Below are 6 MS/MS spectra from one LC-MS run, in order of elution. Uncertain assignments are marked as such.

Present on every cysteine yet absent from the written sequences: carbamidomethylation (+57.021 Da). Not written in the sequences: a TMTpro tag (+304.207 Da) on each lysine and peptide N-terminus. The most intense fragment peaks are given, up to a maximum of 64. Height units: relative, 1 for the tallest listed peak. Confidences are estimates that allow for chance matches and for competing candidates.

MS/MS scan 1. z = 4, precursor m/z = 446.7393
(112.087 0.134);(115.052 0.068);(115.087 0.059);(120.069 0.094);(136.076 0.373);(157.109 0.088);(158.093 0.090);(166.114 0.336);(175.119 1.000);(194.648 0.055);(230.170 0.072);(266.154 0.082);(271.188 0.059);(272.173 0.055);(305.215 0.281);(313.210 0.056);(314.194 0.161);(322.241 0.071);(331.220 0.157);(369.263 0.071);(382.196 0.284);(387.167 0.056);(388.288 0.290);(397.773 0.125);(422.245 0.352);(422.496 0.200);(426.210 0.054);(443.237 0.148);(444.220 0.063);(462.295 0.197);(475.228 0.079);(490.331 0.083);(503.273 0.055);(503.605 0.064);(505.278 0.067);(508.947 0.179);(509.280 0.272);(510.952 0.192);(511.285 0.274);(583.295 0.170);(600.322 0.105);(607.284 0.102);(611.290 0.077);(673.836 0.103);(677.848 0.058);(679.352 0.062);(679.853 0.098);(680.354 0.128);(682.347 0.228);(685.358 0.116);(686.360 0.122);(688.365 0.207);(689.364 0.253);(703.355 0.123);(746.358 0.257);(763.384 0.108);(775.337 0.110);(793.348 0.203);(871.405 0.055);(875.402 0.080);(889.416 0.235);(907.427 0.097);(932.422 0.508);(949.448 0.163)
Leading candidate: KGEYS(ph)AERR - very strong, 99%
Mods: phosphorylation on S5 | Precursor neutral mass: 1782.928 Da
Explained peaks:
(112.087 0.134) <Imm-R-NH3>;(115.052 0.068) <none>;(115.087 0.059) <none>;(120.069 0.094) <none>;(136.076 0.373) <Imm-Y>;(157.109 0.088) <y1-H2O>;(158.093 0.090) <y1-NH3>;(166.114 0.336) <y2++>;(175.119 1.000) <y1>;(194.648 0.055) <none>;(230.170 0.072) <none>;(266.154 0.082) <y4++>;(271.188 0.059) <none>;(272.173 0.055) <none>;(305.215 0.281) <whole tag>;(313.210 0.056) <y2-H2O>;(314.194 0.161) <y2-NH3>;(322.241 0.071) <none>;(331.220 0.157) <y2>;(369.263 0.071) <b1++>;(382.196 0.284) <y6-H3PO4++>;(387.167 0.056) <none>;(388.288 0.290) <none>;(397.773 0.125) <b2++>;(422.245 0.352) <p-H3PO4++++>;(422.496 0.200) <p-H3PO4++++ M+1>;(426.210 0.054) <none>;(443.237 0.148) <y3-NH3>;(444.220 0.063) <none>;(462.295 0.197) <b3++>;(475.228 0.079) <y8-H3PO4++>;(490.331 0.083) <none>;(503.273 0.055) <none>;(503.605 0.064) <none>;(505.278 0.067) <none>;(508.947 0.179) <none>;(509.280 0.272) <none>;(510.952 0.192) <none>;(511.285 0.274) <none>;(583.295 0.170) <none>;(600.322 0.105) <y5-H3PO4>;(607.284 0.102) <none>;(611.290 0.077) <none>;(673.836 0.103) <none>;(677.848 0.058) <none>;(679.352 0.062) <none>;(679.853 0.098) <none>;(680.354 0.128) <none>;(682.347 0.228) <none>;(685.358 0.116) <none>;(686.360 0.122) <none>;(688.365 0.207) <none>;(689.364 0.253) <none>;(703.355 0.123) <none>;(746.358 0.257) <none>;(763.384 0.108) <y6-H3PO4>;(775.337 0.110) <none>;(793.348 0.203) <none>;(871.405 0.055) <none>;(875.402 0.080) <none>;(889.416 0.235) <none>;(907.427 0.097) <none>;(932.422 0.508) <none>;(949.448 0.163) <y8-H3PO4>

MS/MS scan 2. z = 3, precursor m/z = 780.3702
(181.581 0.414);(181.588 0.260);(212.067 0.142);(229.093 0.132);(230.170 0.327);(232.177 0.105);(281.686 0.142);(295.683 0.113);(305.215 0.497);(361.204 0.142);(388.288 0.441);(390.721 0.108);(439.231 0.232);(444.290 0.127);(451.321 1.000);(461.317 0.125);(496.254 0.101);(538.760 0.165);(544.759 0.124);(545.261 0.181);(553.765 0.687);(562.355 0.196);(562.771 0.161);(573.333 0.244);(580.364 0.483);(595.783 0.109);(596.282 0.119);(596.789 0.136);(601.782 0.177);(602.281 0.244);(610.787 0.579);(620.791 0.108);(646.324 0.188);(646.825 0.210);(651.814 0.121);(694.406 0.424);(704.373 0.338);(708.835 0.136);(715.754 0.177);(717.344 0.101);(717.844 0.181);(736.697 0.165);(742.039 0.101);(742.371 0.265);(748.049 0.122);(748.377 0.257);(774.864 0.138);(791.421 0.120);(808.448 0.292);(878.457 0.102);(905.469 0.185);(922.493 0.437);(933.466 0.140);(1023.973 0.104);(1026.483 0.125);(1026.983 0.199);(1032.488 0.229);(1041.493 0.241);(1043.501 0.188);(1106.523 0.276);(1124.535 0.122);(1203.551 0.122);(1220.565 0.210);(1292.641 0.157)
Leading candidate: REMS(ph)SNDNVNNNEK - strong, 85%; or REMSS(ph)NDNVNNNEK - very weak, 15%
Localization is not certain.
Mods: phosphorylation on S4 | Precursor neutral mass: 2338.089 Da
Explained peaks under the best match:
(181.581 0.414) <none>;(181.588 0.260) <none>;(212.067 0.142) <none>;(229.093 0.132) <int. NN>;(230.170 0.327) <none>;(232.177 0.105) <none>;(281.686 0.142) <none>;(295.683 0.113) <b2++>;(305.215 0.497) <whole tag>;(361.204 0.142) <b3++>;(388.288 0.441) <none>;(390.721 0.108) <none>;(439.231 0.232) <b5-H3PO4++>;(444.290 0.127) <none>;(451.321 1.000) <y1>;(461.317 0.125) <b1>;(496.254 0.101) <b6-H3PO4++>;(538.760 0.165) <none>;(544.759 0.124) <none>;(545.261 0.181) <none>;(553.765 0.687) <b7-H3PO4++>;(562.355 0.196) <y2-H2O>;(562.771 0.161) <none>;(573.333 0.244) <b2-NH3>;(580.364 0.483) <y2>;(595.783 0.109) <none>;(596.282 0.119) <none>;(596.789 0.136) <none>;(601.782 0.177) <none>;(602.281 0.244) <none>;(610.787 0.579) <b8-H3PO4++>;(620.791 0.108) <none>;(646.324 0.188) <none>;(646.825 0.210) <none>;(651.814 0.121) <none>;(694.406 0.424) <y3>;(704.373 0.338) <b3-NH3>;(708.835 0.136) <none>;(715.754 0.177) <none>;(717.344 0.101) <b10-H3PO4++>;(717.844 0.181) <y10-NH3++>;(736.697 0.165) <none>;(742.039 0.101) <none>;(742.371 0.265) <none>;(748.049 0.122) <none>;(748.377 0.257) <none>;(774.864 0.138) <none>;(791.421 0.120) <y4-NH3>;(808.448 0.292) <y4>;(878.457 0.102) <none>;(905.469 0.185) <y5-NH3>;(922.493 0.437) <y5>;(933.466 0.140) <none>;(1023.973 0.104) <none>;(1026.483 0.125) <none>;(1026.983 0.199) <none>;(1032.488 0.229) <none>;(1041.493 0.241) <none>;(1043.501 0.188) <none>;(1106.523 0.276) <b7-H3PO4>;(1124.535 0.122) <none>;(1203.551 0.122) <none>;(1220.565 0.210) <b8-H3PO4>;(1292.641 0.157) <none>

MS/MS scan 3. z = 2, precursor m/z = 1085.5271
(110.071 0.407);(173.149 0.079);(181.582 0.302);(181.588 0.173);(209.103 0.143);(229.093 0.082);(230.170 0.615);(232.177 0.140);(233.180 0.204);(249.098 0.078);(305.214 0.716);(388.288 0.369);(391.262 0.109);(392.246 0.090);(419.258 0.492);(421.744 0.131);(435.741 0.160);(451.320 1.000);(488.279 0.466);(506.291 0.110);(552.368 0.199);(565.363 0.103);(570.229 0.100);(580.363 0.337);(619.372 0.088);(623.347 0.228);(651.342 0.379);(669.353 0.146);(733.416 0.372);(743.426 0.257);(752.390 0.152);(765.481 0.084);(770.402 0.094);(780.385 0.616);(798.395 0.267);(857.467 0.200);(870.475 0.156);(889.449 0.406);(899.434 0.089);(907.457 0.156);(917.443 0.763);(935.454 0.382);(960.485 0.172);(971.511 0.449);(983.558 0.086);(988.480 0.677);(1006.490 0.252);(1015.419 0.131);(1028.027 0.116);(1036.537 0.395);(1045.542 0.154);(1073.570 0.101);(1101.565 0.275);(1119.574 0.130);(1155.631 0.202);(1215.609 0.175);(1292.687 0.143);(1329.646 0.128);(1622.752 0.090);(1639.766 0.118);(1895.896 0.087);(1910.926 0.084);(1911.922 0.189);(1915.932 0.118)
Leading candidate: NS(ph)YEHAINNYEK - very strong, 99%
Mods: phosphorylation on S2 | Precursor neutral mass: 2169.040 Da
Explained peaks:
(110.071 0.407) <Imm-H>;(173.149 0.079) <none>;(181.582 0.302) <none>;(181.588 0.173) <none>;(209.103 0.143) <int. HA>;(229.093 0.082) <int. NN>;(230.170 0.615) <none>;(232.177 0.140) <none>;(233.180 0.204) <none>;(249.098 0.078) <none>;(305.214 0.716) <whole tag>;(388.288 0.369) <none>;(391.262 0.109) <a1>;(392.246 0.090) <none>;(419.258 0.492) <b1>;(421.744 0.131) <none>;(435.741 0.160) <none>;(451.320 1.000) <y1>;(488.279 0.466) <b2-H3PO4>;(506.291 0.110) <none>;(552.368 0.199) <none>;(565.363 0.103) <none>;(570.229 0.100) <none>;(580.363 0.337) <y2>;(619.372 0.088) <none>;(623.347 0.228) <none>;(651.342 0.379) <b3-H3PO4>;(669.353 0.146) <none>;(733.416 0.372) <none>;(743.426 0.257) <y3>;(752.390 0.152) <none>;(765.481 0.084) <none>;(770.402 0.094) <none>;(780.385 0.616) <b4-H3PO4>;(798.395 0.267) <none>;(857.467 0.200) <y4>;(870.475 0.156) <none>;(889.449 0.406) <none>;(899.434 0.089) <none>;(907.457 0.156) <none>;(917.443 0.763) <b5-H3PO4>;(935.454 0.382) <none>;(960.485 0.172) <none>;(971.511 0.449) <y5>;(983.558 0.086) <none>;(988.480 0.677) <b6-H3PO4>;(1006.490 0.252) <none>;(1015.419 0.131) <b5>;(1028.027 0.116) <none>;(1036.537 0.395) <p-H3PO4++>;(1045.542 0.154) <none>;(1073.570 0.101) <none>;(1101.565 0.275) <b7-H3PO4>;(1119.574 0.130) <none>;(1155.631 0.202) <y7>;(1215.609 0.175) <b8-H3PO4>;(1292.687 0.143) <y8>;(1329.646 0.128) <b9-H3PO4>;(1622.752 0.090) <none>;(1639.766 0.118) <none>;(1895.896 0.087) <none>;(1910.926 0.084) <none>;(1911.922 0.189) <none>;(1915.932 0.118) <none>

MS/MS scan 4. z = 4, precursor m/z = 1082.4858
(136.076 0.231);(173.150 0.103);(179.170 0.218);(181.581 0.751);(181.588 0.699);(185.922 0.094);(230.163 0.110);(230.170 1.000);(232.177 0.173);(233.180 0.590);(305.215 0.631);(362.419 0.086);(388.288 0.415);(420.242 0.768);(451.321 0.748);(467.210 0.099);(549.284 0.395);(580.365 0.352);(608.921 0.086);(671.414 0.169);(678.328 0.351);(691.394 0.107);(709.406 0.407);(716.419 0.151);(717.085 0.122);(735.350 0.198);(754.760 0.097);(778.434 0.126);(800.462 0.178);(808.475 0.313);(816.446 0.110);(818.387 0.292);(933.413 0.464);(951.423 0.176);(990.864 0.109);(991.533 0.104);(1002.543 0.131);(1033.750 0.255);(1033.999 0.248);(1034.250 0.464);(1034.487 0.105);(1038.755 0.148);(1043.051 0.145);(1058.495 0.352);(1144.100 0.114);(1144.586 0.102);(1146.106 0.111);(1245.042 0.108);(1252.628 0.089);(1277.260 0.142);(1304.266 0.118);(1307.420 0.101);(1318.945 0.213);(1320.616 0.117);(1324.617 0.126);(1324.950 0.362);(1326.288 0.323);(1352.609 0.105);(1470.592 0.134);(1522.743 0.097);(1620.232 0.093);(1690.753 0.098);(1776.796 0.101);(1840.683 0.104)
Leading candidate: DEEGTDYEEDT(ph)DDS(ph)DKDEETKVEEK - very weak, 25%; or DEEGTDY(ph)EEDTDDS(ph)DKDEETKVEEK - very weak, 25%; or DEEGT(ph)DYEEDTDDS(ph)DKDEETKVEEK - very weak, 15%; or DEEGTDY(ph)EEDT(ph)DDSDKDEETKVEEK - very weak, 15%
Localization is not certain.
Precursor neutral mass: 4325.914 Da
Explained peaks under the best match:
(136.076 0.231) <Imm-Y>;(173.150 0.103) <none>;(179.170 0.218) <none>;(181.581 0.751) <none>;(181.588 0.699) <none>;(185.922 0.094) <none>;(230.163 0.110) <none>;(230.170 1.000) <none>;(232.177 0.173) <none>;(233.180 0.590) <none>;(305.215 0.631) <whole tag>;(362.419 0.086) <none>;(388.288 0.415) <none>;(420.242 0.768) <b1>;(451.321 0.748) <y1>;(467.210 0.099) <none>;(549.284 0.395) <b2>;(580.365 0.352) <y2>;(608.921 0.086) <none>;(671.414 0.169) <y6++>;(678.328 0.351) <b3>;(691.394 0.107) <y3-H2O>;(709.406 0.407) <y3>;(716.419 0.151) <y10+++>;(717.085 0.122) <none>;(735.350 0.198) <b4>;(754.760 0.097) <y11+++>;(778.434 0.126) <none>;(800.462 0.178) <y8++>;(808.475 0.313) <y4>;(816.446 0.110) <none>;(818.387 0.292) <b5-H2O>;(933.413 0.464) <b6-H2O>;(951.423 0.176) <b6>;(990.864 0.109) <none>;(991.533 0.104) <none>;(1002.543 0.131) <none>;(1033.750 0.255) <none>;(1033.999 0.248) <none>;(1034.250 0.464) <none>;(1034.487 0.105) <none>;(1038.755 0.148) <none>;(1043.051 0.145) <none>;(1058.495 0.352) <none>;(1144.100 0.114) <none>;(1144.586 0.102) <none>;(1146.106 0.111) <none>;(1245.042 0.108) <none>;(1252.628 0.089) <none>;(1277.260 0.142) <none>;(1304.266 0.118) <none>;(1307.420 0.101) <none>;(1318.945 0.213) <none>;(1320.616 0.117) <none>;(1324.617 0.126) <none>;(1324.950 0.362) <none>;(1326.288 0.323) <none>;(1352.609 0.105) <none>;(1470.592 0.134) <none>;(1522.743 0.097) <none>;(1620.232 0.093) <none>;(1690.753 0.098) <none>;(1776.796 0.101) <none>;(1840.683 0.104) <none>

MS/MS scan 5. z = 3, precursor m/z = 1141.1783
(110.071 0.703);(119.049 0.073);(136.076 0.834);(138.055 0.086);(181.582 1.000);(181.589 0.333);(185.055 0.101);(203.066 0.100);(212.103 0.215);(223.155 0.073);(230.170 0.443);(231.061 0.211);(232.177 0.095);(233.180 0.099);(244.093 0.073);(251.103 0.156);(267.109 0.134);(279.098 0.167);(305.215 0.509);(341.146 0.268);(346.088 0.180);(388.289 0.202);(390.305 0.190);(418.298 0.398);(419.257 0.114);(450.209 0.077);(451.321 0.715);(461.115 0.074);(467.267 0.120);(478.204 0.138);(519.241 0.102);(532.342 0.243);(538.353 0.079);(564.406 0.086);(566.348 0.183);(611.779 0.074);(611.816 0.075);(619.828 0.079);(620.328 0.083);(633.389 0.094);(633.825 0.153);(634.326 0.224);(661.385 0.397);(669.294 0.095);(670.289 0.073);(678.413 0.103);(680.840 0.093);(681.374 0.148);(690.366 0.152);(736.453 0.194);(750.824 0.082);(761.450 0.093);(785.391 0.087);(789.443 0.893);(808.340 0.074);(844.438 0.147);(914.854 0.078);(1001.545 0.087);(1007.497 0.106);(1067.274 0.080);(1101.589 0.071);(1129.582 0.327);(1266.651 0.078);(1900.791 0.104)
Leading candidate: INEQPNEHIY(ph)SNTCNDTYYDDK - weak, 45%; or INEQPNEHIYS(ph)NTCNDTYYDDK - very weak, 25%; or INEQPNEHIYSNTCNDT(ph)YYDDK - very weak, 15%; or INEQPNEHIYSNT(ph)CNDTYYDDK - very weak, 10%
Localization is not certain.
Precursor neutral mass: 3420.513 Da
Explained peaks under the best match:
(110.071 0.703) <Imm-H>;(119.049 0.073) <none>;(136.076 0.834) <Imm-Y>;(138.055 0.086) <none>;(181.582 1.000) <none>;(181.589 0.333) <none>;(185.055 0.101) <none>;(203.066 0.100) <int. DD-CO>;(212.103 0.215) <int. PN>;(223.155 0.073) <none>;(230.170 0.443) <none>;(231.061 0.211) <int. DD>;(232.177 0.095) <none>;(233.180 0.099) <none>;(244.093 0.073) <int. NE>;(251.103 0.156) <int. YD-CO>;(267.109 0.134) <int. EH>;(279.098 0.167) <int. YD>;(305.215 0.509) <whole tag>;(341.146 0.268) <int. PNE>;(346.088 0.180) <none>;(388.289 0.202) <none>;(390.305 0.190) <a1>;(418.298 0.398) <b1>;(419.257 0.114) <none>;(450.209 0.077) <none>;(451.321 0.715) <y1>;(461.115 0.074) <none>;(467.267 0.120) <none>;(478.204 0.138) <int. PNEH>;(519.241 0.102) <none>;(532.342 0.243) <b2>;(538.353 0.079) <none>;(564.406 0.086) <none>;(566.348 0.183) <y2>;(611.779 0.074) <none>;(611.816 0.075) <none>;(619.828 0.079) <none>;(620.328 0.083) <none>;(633.389 0.094) <a3>;(633.825 0.153) <b8++>;(634.326 0.224) <b8++ M+1>;(661.385 0.397) <b3>;(669.294 0.095) <none>;(670.289 0.073) <none>;(678.413 0.103) <none>;(680.840 0.093) <none>;(681.374 0.148) <y3>;(690.366 0.152) <b9++>;(736.453 0.194) <none>;(750.824 0.082) <none>;(761.450 0.093) <a4>;(785.391 0.087) <none>;(789.443 0.893) <b4>;(808.340 0.074) <none>;(844.438 0.147) <y4>;(914.854 0.078) <none>;(1001.545 0.087) <none>;(1007.497 0.106) <y5>;(1067.274 0.080) <none>;(1101.589 0.071) <a7>;(1129.582 0.327) <b7>;(1266.651 0.078) <b8>;(1900.791 0.104) <none>

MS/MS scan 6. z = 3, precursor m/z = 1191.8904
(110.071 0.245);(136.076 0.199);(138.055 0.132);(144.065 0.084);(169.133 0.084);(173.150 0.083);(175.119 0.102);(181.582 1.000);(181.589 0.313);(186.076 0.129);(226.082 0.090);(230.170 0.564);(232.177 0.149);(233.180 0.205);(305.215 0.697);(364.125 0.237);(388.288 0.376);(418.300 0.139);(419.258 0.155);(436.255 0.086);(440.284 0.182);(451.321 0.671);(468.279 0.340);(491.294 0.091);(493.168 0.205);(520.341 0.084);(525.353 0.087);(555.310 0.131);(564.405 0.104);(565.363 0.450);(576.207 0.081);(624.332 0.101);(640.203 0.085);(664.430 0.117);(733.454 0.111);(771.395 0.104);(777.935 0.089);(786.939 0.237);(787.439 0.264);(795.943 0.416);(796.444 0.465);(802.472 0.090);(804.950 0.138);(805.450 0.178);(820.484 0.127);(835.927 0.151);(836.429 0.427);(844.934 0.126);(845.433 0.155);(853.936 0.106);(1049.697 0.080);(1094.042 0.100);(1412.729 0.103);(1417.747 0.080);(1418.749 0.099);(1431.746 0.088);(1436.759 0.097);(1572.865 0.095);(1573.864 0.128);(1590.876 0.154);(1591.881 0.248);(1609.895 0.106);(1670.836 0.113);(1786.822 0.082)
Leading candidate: no peptide assigned
Precursor neutral mass: 3572.649 Da

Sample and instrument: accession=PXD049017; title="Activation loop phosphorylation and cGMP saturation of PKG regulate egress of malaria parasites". Sample origin: Plasmodium falciparum 3D7. Conditions of this sample: strain: 3D7; material: schizonts; treatment: compound 2 for 2 h then washout for 15 min; extract: phosphopeptides (SMOAC TiO2 and Fe-NTA), high pH reversed-phase fraction; tmt mix: PKG-GFP control, pkg T695A and pkg T695E lines (rapamycin treated), 3 biological x 2 technical replicates; fraction: 4. Enzyme used for proteolysis: trypsin. Spectra from Orbitrap Eclipse, fragmentation method HCD.